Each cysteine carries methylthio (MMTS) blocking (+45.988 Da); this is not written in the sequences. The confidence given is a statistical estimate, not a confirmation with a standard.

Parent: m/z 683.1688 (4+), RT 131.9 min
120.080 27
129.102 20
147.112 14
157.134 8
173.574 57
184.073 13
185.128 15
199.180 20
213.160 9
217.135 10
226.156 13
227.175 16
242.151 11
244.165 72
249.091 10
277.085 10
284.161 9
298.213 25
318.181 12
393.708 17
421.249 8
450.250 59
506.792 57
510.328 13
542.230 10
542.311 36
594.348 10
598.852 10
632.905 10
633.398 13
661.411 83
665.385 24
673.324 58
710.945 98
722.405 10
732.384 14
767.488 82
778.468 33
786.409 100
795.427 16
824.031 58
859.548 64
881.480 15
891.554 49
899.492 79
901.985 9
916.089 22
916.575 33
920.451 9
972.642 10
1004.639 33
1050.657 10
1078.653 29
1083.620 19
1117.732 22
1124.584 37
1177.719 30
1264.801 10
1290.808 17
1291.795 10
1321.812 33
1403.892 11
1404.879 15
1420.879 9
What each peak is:
147.112  y1+ +K
244.165  y2+ +P
594.348  y5+ +RGH
665.385  y6+ +A
778.468  y7+ +L
891.554  y8+ +L
1004.639  y9+ +L
1117.732  y10+ +L
1264.801  y11+ +F
632.905  y11++
1321.812  y12+ +G
661.411  y12++
1420.879  y13+ +V
710.945  y13++
767.488  y14++ +L
824.031  y15++ +L
859.548  y16++ +A
916.089  y17++ +L
972.642  y18++ +L
277.085  b2+ +M[Oxidation]E
673.324  b6+
786.409  b7+ +L
899.492  b8+ +L
1083.620  b10+ +LA
129.102  y1-H2O+
226.156  y2-H2O+
542.230  b5-H2O+
722.405  b7-CH4SO+
881.480  b8-H2O+
249.091  a2+
157.134  internal LA-CO
185.128  internal LA
199.180  internal LL-CO
213.160  internal VL
227.175  internal LL
284.161  internal PSV
298.213  internal LLA
318.181  internal GFL
510.328  internal PSVLL
120.080  Imm-F
Peptide call: M[Oxidation]EPSVLLLLALLVGFLLLLARGHPK, 0.99
Modifications: oxidation on M1; Elemental formula: C130H221N31O30S; Calculated mass: 2728.6441 Da; Error: +0.7 ppm; Matched intensity: 70%; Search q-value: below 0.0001; Precursor neutral mass: 2728.646 Da; Residues the ladder does not order: M1-E2, P3-L6, R21-H23

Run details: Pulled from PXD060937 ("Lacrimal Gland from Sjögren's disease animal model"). Sample: Mus musculus. Sample details: material: lacrimal gland; strain: BALB/c; health: healthy control; time: 38 weeks of age; extract: urea lysate, S-Trap tryptic digest. Proteins were digested with trypsin. Setup: Orbitrap Fusion ETD, HCD.